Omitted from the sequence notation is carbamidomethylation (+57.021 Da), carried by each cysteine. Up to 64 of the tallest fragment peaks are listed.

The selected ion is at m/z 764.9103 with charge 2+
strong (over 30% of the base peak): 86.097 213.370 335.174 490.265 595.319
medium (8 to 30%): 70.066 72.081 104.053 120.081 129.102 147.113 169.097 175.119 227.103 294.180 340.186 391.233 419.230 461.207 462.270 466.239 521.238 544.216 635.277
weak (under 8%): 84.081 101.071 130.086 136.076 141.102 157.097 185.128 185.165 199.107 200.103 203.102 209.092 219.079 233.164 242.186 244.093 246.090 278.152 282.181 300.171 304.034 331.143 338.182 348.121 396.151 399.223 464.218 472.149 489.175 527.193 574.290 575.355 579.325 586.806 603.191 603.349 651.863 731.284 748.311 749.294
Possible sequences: {"EPLPAINNTLGAYR": "90%"}
Theoretical neutral mass: 1527.8045 Da
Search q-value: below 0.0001
Order taken from the database: E1-P2, P4-T9, G11-A12
Fragment assignments:
m/z 70.066: imm(P)
m/z 86.097: imm(L/I)
m/z 136.076: imm(Y)
m/z 141.102: PA-CO internal
m/z 169.097: PA internal
m/z 175.119: y1
m/z 185.128: AI internal
m/z 199.107: a2
m/z 209.092: b2-H2O
m/z 227.103: b2
m/z 282.181: LPA internal
m/z 338.182: y2
m/z 340.186: b3
m/z 419.230: b4-H2O
m/z 466.239: y4
m/z 490.265: b5-H2O
m/z 579.325: y5
m/z 586.806: y11-NH3++
m/z 595.319: y11++
m/z 603.349: b6-H2O
m/z 651.863: y12++

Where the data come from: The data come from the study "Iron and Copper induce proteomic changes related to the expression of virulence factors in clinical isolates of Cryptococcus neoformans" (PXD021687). Species: Cryptococcus neoformans VNI. Sample conditions: strain: clinical isolate 2807 (VNI); material: cytoplasmic protein extract of yeast cells; medium: minimal medium. The enzyme used for digestion was trypsin. The instrument in this experiment was Q Exactive HF.